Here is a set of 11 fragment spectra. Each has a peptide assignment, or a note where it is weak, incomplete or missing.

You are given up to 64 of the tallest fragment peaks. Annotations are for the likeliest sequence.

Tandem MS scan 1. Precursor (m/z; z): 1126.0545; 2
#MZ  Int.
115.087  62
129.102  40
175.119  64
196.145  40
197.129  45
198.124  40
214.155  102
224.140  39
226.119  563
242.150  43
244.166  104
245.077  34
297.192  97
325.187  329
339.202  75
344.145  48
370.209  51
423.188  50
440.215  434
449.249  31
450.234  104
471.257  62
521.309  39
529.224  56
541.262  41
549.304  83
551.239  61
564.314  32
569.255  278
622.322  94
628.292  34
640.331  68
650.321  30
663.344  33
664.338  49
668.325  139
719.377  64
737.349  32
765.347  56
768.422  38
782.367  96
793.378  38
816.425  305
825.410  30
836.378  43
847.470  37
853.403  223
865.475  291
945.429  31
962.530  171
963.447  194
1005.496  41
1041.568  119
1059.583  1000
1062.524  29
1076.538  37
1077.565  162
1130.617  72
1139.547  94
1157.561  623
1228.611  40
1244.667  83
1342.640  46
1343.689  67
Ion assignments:
244.166,y2 +PK
963.447,y9
1157.561,y11 +PP
1342.640,y13 +NA
242.150,b2 +QL
339.202,b3 +P
129.102,y1-H2O
370.209,y4-H3PO4
471.257,y5-H3PO4
768.422,y8-H3PO4
865.475,y9-H3PO4
962.530,y10-H3PO4
1059.583,y11-H3PO4
1139.547,y11-H2O
1130.617,y12-H3PO4
1244.667,y13-H3PO4
224.140,b2-H2O
449.249,b4-H2O
450.234,b4-NH3
549.304,b5-NH3
663.344,b6-H2O
793.378,b7-NH3
1076.538,b10-H2O
214.155,a2
198.124,int PQ-CO
226.119,int PQ
245.077,int DE
325.187,int PQV
344.145,int VDE
440.215,int PQVD
569.255,int PQVDE
668.325,int PQVDEV
Leading candidate: QLPQVDEVNAPPPPSITGS(+79.97)PK, 0.95
Mass error: +0.5 ppm
Observed mass: 2250.094 Da

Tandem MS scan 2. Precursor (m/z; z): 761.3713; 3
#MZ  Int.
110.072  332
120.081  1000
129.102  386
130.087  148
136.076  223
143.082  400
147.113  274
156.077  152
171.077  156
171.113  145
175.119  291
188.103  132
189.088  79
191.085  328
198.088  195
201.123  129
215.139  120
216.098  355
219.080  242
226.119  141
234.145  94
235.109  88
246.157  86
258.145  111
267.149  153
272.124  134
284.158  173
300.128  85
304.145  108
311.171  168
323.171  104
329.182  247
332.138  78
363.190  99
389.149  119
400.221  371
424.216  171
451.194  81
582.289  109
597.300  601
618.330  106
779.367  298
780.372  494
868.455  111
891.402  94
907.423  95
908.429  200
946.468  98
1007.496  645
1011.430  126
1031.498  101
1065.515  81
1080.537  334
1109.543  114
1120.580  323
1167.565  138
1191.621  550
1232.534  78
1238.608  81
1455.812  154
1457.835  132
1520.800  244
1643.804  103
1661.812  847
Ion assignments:
147.113,y1 +K
363.190,y3 +TD
597.300,y5 +PH
868.455,y8 +ASL
1080.537,y10 +PD
1167.565,y11 +S
1238.608,y12 +A
1661.812,y16
219.080,b2 +SM
129.102,y1-H2O
130.087,y1-NH3
1643.804,y16-H2O
389.149,b4-H2O
191.085,a2
323.171,int PPQ
451.194,int PHTD
582.289,int PPQTAS
110.072,immonium H
Leading candidate: SMTSLTPPQTASPDASLPHTDK, 0.90
Mass error: +1.1 ppm
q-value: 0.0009
Observed mass: 2281.092 Da
Cleavage: one end was not made by the enzyme

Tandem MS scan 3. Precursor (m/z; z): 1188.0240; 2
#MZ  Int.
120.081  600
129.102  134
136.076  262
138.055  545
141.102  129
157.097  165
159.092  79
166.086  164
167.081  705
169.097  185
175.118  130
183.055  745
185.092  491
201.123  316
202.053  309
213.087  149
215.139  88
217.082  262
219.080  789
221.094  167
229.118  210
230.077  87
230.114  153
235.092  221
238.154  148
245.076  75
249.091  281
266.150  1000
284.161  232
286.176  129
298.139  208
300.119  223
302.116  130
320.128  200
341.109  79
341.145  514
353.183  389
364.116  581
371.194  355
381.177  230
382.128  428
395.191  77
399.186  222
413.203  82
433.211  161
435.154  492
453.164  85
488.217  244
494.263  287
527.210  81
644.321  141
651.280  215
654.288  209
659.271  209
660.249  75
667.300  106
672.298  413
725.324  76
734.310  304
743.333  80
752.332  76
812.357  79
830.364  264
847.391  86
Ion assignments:
235.092,y2 +TD
382.128,y3 +M(+15.99)
453.164,y4 +A
667.300,y6 +TL
830.364,y7 +Y
229.118,b2 +DI
413.203,b4 +PS
217.082,y2-H2O
364.116,y3-H2O
435.154,y4-H2O
812.357,y7-H2O
395.191,b4-H2O
494.263,b5-H2O
201.123,a2
266.150,int PSV-H2O
284.161,int PSV
286.176,int TLA
300.119,int SPD
302.116,int AM(+15.99)T-H2O
320.128,int AM(+15.99)T
341.145,int PDQ
371.194,int PSVS
433.211,int TLAM(+15.99)
488.217,int VSWD
651.280,int PDQFY
672.298,int PSVSWD
120.081,immonium F
136.076,immonium Y
159.092,immonium W
Leading candidate: DIPSVSWDASPDQFYTLAM(+15.99)TD, 0.75
Observed mass: 2374.033 Da

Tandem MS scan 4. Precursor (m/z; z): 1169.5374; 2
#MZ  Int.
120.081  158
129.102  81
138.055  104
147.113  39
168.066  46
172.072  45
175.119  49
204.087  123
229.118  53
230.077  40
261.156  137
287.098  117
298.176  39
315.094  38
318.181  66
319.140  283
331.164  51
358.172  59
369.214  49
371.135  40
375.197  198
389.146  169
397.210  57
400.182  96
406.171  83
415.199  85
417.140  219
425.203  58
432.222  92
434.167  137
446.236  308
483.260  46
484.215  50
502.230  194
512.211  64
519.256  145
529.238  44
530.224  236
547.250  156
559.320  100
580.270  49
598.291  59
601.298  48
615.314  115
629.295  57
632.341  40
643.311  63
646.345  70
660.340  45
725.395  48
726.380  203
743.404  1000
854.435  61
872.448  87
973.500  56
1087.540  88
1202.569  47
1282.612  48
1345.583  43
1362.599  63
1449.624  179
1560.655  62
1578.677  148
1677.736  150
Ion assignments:
147.113,y1 +K
261.156,y2 +N
375.197,y3 +N
446.236,y4 +A
559.320,y5 +L
646.345,y6 +S
743.404,y7 +P
872.448,y8 +E
973.500,y9 +T
1087.540,y10 +N
1202.569,y11 +N(+0.98)
1362.599,y12 +C(+57.02)
1449.624,y13 +S
1578.677,y14 +E
1677.736,y15 +V
229.118,b2 +LD
400.182,b4 +NG
547.250,b5 +F
660.340,b6 +I
129.102,y1-H2O
358.172,y3-NH3
725.395,y7-H2O
726.380,y7-NH3
854.435,y8-H2O
1345.583,y12-NH3
1560.655,y14-H2O
529.238,b5-H2O
530.224,b5-NH3
643.311,b6-NH3
519.256,a5
632.341,a6
172.072,int NG
230.077,int DN
287.098,int DNG
298.176,int PSL
318.181,int GFI
319.140,int NGF
369.214,int PSLA
432.222,int NGFI
434.167,int DNGF
120.081,immonium F
Leading candidate: LDNGFIVESC(+57.02)N(+0.98)NTEPSLANNK via the M+1 peak, 0.85; alternatively LDNGFIVESC(+57.02)NN(+0.98)TEPSLANNK via the M+1 peak, 0.05
From protein: ATP-dependent RNA helicase (LOC118277479, A0A9R0DG59)
Observed mass: 2337.060 Da (M+1 peak)

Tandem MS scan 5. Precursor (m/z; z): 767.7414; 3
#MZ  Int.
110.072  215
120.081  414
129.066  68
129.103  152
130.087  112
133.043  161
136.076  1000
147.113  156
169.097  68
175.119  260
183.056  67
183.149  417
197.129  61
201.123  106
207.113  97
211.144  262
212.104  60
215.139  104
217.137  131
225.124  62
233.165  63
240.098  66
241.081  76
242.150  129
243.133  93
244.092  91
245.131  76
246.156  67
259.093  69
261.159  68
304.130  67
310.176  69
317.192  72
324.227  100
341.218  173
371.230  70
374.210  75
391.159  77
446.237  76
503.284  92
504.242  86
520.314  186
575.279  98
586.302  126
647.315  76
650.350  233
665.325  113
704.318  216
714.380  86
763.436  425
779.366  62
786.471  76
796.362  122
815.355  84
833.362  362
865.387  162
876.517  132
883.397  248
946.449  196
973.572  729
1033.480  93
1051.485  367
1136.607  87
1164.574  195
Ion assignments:
147.113,y1 +K
503.284,y4 +DQI
650.350,y5 +F
763.436,y6 +L
876.517,y7 +I
973.572,y8 +P
243.133,b2 +EL
665.325,b6
796.362,b7 +M
883.397,b8 +S
1051.485,b10 +PA
1164.574,b11 +L
129.103,y1-H2O
130.087,y1-NH3
371.230,y3-NH3
225.124,b2-H2O
647.315,b6-H2O
865.387,b8-H2O
1033.480,b10-H2O
215.139,a2
169.097,int PA
183.149,int PI-CO
211.144,int PI
233.165,int LF-CO
242.150,int QI
244.092,int DQ
261.159,int LF
324.227,int PIL
374.210,int LYP
391.159,int FDQ
504.242,int LFDQ
714.380,int PILFDQ
110.072,immonium H
120.081,immonium F
136.076,immonium Y
Leading candidate: ELVGHEMSPALYPILFDQIK via the M+1 peak, 0.99
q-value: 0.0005
Observed mass: 2300.202 Da (M+1 peak)

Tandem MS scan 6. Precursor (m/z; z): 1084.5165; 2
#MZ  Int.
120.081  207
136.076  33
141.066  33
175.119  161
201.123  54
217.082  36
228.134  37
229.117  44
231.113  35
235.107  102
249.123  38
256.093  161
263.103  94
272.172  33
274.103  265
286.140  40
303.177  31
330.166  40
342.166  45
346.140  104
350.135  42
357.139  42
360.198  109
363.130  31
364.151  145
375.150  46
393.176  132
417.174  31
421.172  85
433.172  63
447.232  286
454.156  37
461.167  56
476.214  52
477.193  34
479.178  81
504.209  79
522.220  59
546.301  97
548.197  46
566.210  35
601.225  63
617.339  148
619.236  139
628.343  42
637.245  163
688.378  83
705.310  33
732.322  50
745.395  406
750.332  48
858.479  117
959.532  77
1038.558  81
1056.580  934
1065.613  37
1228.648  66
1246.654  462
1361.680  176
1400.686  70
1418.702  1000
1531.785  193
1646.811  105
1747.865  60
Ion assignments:
175.119,y1 +R
303.177,y3 +GA
360.198,y4 +G
447.232,y5 +S
546.301,y6 +V
617.339,y7 +A
688.378,y8 +A
745.395,y9 +G
858.479,y10 +L
959.532,y11 +T
1056.580,y12 +P
1246.654,y13 +W(+3.99)
1361.680,y14 +D
1418.702,y15 +G
1531.785,y16 +I
1646.811,y17 +D
1747.865,y18 +T
274.103,b3 +ASD
421.172,b4 +F
522.220,b5 +T
637.245,b6 +D
750.332,b7 +I
1228.648,y13-H2O
1400.686,y15-H2O
141.066,b2-H2O
256.093,b3-H2O
504.209,b5-H2O
619.236,b6-H2O
732.322,b7-H2O
393.176,a4
201.123,int DI-CO
217.082,int TD
229.117,int DI
231.113,int FT-H2O
235.107,int DF-CO
249.123,int FT
263.103,int DF
286.140,int DIG
330.166,int TDI
346.140,int DFT-H2O
350.135,int SDF
363.130,int GDW(+3.99)
364.151,int DFT
476.214,int IGDW(+3.99)
479.178,int DFTD
120.081,immonium F
Leading candidate: ASDFTDIGDW(+3.99)PTLGAAVSGGAR, 0.90
Mass error: +0.1 ppm
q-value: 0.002
Observed mass: 2167.018 Da

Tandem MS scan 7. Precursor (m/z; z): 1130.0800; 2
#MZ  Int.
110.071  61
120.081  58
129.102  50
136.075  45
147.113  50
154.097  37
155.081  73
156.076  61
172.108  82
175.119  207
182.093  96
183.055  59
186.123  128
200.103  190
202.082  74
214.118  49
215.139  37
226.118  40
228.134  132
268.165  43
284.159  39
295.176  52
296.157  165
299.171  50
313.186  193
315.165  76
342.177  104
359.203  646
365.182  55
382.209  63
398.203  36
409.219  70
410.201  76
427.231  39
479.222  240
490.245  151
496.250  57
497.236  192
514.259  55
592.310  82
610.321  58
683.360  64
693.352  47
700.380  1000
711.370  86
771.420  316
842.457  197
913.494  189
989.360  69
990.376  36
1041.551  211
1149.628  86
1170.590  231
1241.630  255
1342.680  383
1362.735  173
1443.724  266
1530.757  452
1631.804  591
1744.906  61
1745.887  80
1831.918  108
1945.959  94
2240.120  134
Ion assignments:
175.119,y1 +R
359.203,y3 +PS
490.245,y4 +M
700.380,y6 +PL
771.420,y7 +A
842.457,y8 +A
913.494,y9 +A
1041.551,y10 +Q
1170.590,y11 +E
1241.630,y12 +A
1342.680,y13 +T
1443.724,y14 +T
1530.757,y15 +S
1631.804,y16 +T
1744.906,y17 +L
1831.918,y18 +S
1945.959,y19 +N
200.103,b2 +QA
313.186,b3 +L
427.231,b4 +N
514.259,b5 +S
342.177,y3-NH3
683.360,y6-NH3
182.093,b2-H2O
295.176,b3-H2O
296.157,b3-NH3
409.219,b4-H2O
410.201,b4-NH3
496.250,b5-H2O
497.236,b5-NH3
610.321,b6-NH3
711.370,b7-NH3
172.108,a2
202.082,int NS
214.118,int AAA
215.139,int LT
228.134,int LN
299.171,int ALN
315.165,int LNS
Leading candidate: QALNSLTSTTAEQAAAPLMPSR via the M+1 peak, 0.99
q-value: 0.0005
From protein: MAP kinase-activating death domain protein (SFRICE_004745, A0A2H1W5B8)
Observed mass: 2258.145 Da (M+1 peak)

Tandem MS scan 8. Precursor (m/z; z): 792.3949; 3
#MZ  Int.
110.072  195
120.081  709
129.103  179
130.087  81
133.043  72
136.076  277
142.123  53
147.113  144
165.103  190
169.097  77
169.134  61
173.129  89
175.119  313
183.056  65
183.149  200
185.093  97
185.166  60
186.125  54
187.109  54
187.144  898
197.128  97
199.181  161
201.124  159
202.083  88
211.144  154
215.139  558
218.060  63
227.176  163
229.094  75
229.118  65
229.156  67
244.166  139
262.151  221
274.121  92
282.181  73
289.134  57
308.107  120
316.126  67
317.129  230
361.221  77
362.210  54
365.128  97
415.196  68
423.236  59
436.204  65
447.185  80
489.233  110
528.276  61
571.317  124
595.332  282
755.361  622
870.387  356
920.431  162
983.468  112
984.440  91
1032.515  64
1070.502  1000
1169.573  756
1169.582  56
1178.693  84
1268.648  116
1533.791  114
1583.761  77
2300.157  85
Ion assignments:
175.119,y1 +R
262.151,y2 +S
361.221,y3 +V
595.332,y5 +PH
755.361,y6 +C(+57.02)
870.387,y7 +D
983.468,y8 +L
1070.502,y9 +S
1169.573,y10 +V
1268.648,y11 +V
1583.761,y14 +SNN
215.139,b2 +TL
362.210,b3 +F
197.128,b2-H2O
187.144,a2
169.097,int VS-H2O
173.129,int LS-CO
187.109,int VS
201.124,int LS
202.083,int SN
218.060,int C(+57.02)G
229.094,int NN
229.118,int LD
308.107,int FC(+57.02)
316.126,int SNN
317.129,int C(+57.02)GV
365.128,int FC(+57.02)G
415.196,int SNNV
110.072,immonium H
120.081,immonium F
133.043,immonium C(cam)
Leading candidate: TLFC(+57.02)GVLSNNVVSLDC(+57.02)PHVSR via the M+1 peak, 0.99
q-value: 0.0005
Observed mass: 2374.163 Da (M+1 peak)

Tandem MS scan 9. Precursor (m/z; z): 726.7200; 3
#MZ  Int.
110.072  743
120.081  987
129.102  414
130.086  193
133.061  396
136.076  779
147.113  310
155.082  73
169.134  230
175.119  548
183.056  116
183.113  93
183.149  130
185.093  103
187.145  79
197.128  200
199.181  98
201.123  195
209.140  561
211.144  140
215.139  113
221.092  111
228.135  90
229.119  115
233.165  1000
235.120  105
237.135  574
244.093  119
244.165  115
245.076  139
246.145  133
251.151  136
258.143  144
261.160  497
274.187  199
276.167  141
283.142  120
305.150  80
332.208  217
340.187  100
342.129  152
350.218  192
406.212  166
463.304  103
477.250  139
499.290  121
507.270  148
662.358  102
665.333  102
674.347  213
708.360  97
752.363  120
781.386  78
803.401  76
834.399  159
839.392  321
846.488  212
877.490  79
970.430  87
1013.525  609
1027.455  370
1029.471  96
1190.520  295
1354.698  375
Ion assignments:
133.061,y1 +N
246.145,y2 +I
237.135,b2 +HV
350.218,b3 +I
463.304,b4 +L
877.490,b8
228.135,y2-H2O
229.119,y2-NH3
332.208,b3-H2O
209.140,a2
110.072,immonium H
120.081,immonium F
Leading candidate: HVILGTQQFKPHEFAAQIN, 0.85
Mass error: -0.0 ppm
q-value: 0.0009
Observed mass: 2177.138 Da
Cleavage: one end was not made by the enzyme

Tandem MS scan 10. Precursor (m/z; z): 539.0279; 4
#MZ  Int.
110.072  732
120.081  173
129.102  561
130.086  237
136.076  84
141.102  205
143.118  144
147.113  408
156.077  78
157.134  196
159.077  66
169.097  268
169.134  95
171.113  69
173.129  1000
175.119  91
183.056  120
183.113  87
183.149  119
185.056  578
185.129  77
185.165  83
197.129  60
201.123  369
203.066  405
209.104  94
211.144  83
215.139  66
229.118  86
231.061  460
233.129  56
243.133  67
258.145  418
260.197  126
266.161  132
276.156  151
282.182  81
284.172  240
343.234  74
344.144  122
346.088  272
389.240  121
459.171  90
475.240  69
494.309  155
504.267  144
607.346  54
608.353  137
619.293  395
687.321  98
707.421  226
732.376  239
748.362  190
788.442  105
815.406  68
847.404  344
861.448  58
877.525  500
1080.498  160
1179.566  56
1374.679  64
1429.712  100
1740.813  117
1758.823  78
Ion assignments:
147.113,y1 +K
284.172,y2 +H
1080.498,y10
1179.566,y11 +V
1429.712,y13 +HL
815.406,y15++ +AE
1758.823,y16 +E
211.144,b2 +LP
282.182,b3 +A
861.448,b8
129.102,y1-H2O
130.086,y1-NH3
266.161,y2-H2O
1740.813,y16-H2O
183.149,a2
110.072,immonium H
Leading candidate: LPAIEAEHLVGAGHW(+31.99)NAAHK, 0.80
Observed mass: 2152.082 Da

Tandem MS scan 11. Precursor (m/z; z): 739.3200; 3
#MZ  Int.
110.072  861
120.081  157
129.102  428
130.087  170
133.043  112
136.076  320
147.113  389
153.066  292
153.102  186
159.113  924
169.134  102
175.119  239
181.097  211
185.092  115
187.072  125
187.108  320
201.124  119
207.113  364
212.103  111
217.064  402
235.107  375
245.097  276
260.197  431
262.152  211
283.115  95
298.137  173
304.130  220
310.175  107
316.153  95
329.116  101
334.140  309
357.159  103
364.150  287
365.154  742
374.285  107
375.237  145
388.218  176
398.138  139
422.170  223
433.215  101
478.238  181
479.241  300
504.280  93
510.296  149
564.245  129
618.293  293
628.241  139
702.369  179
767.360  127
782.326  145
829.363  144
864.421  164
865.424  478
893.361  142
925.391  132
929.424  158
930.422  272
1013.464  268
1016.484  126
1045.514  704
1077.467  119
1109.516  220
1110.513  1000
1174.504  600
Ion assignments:
147.113,y1 +K
422.170,y3 +C(+57.02)D
618.293,y5 +PV
925.391,y7 +FC(+57.02)
628.241,b5
893.361,b7 +HQ
129.102,y1-H2O
130.087,y1-NH3
564.245,b5-CH4SO
829.363,b7-CH4SO
110.072,immonium H
120.081,immonium F
133.043,immonium C(cam)
Leading candidate: HM(+15.99)DEVHQPNSVFC(+57.02)PVC(+57.02)DK via the M+1 peak, 0.65
Observed mass: 2214.938 Da (M+1 peak)

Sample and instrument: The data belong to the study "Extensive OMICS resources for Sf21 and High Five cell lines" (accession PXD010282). Species in the dataset: Spodoptera frugiperda and Trichoplusia ni. Protease for the digest: trypsin. Note that fragments of known charge are reported as if singly charged.